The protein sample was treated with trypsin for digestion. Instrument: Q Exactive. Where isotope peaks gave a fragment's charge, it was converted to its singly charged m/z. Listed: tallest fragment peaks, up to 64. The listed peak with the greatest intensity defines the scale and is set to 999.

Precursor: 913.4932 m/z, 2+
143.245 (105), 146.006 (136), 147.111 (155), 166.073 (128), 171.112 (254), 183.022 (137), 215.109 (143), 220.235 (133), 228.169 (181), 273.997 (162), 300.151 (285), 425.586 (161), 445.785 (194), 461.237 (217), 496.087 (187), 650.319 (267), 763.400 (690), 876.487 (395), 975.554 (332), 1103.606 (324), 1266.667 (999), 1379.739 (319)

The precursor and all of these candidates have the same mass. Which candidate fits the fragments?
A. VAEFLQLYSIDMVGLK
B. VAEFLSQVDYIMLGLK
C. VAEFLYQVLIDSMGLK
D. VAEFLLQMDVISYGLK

Option C, VAEFLYQVLIDSMGLK. Matched ions (b and y): 5 for A, 5 for B, 10 for C and 5 for D.

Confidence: 99%
Explained peaks: 147.111 y1 | 650.319 y6 | 763.400 y7 | 876.487 y8 | 975.554 y9 | 1103.606 y10 | 1266.667 y11 | 1379.739 y12 | 171.112 b2 | 300.151 b3 | 461.237 internal-AEFL